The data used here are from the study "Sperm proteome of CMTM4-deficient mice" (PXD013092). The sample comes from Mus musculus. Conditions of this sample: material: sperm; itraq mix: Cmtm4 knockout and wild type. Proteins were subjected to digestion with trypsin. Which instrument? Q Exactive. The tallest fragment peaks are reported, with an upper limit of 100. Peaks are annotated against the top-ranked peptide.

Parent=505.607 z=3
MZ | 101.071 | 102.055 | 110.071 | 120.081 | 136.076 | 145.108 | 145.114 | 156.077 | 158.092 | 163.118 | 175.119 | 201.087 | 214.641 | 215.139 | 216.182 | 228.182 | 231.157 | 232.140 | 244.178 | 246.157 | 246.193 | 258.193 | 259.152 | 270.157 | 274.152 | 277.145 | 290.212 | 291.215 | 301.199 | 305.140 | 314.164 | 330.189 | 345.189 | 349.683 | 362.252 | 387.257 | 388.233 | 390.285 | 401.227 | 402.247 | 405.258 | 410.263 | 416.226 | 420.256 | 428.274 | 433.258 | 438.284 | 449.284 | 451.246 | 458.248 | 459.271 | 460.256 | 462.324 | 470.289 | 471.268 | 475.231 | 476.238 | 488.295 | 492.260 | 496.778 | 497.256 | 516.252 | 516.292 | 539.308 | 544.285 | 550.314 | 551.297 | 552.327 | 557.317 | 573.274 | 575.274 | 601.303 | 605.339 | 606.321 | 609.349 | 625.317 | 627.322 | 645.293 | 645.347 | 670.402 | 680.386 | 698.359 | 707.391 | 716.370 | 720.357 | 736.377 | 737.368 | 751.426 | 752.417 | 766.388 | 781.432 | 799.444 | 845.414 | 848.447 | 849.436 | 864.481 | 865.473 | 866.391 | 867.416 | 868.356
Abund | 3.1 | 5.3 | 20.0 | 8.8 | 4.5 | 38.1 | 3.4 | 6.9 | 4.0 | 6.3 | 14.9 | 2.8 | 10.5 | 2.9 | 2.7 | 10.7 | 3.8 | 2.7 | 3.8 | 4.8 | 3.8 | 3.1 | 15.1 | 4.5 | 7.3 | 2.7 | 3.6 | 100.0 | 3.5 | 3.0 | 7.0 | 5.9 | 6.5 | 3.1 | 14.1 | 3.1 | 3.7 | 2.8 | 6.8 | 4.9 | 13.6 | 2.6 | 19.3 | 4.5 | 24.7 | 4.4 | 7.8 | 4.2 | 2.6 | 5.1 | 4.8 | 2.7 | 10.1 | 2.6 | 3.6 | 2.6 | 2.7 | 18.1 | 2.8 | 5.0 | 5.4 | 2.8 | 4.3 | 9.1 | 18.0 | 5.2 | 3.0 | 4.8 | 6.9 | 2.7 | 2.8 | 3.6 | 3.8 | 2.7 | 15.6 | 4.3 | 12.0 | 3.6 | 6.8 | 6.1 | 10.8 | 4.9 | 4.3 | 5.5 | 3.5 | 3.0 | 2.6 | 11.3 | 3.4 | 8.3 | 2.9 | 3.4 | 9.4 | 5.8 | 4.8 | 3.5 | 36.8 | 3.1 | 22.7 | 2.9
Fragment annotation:
y1: 291.215
tag ion: 145.108
y2: 428.274
H immonium: 110.071
b3: 416.226
b4: 544.285
b5-H2O: 627.322
y2(2+): 214.641
b7: 845.414
y3-H2O: 539.308
b1: 274.152
y3: 557.317
b2: 345.189
y4: 670.402
b6: 716.370
E immonium: 102.055
b6-H2O: 698.359
a1: 246.157
y3-H2O(2+): 270.157
a4: 516.292
a3: 388.233
y5: 799.444
Q immonium: 101.071
y5-H2O: 781.432
y2-H2O: 410.263
Best candidate: [+144.1021]-EAAQTAELEHK[+144.1021] - 99%
Mods: an iTRAQ 4-plex tag on the N-terminus and an iTRAQ 4-plex tag on K11 | Chemical formula: C59[13C]6H107N17[15N]2O22 | Explained intensity: 42% | Bonds covered: 9 of 10 | Protein: Adenylate kinase 7 (Ak7, Q9D2H2) | Location: 524-534 | Taxon: Mus musculus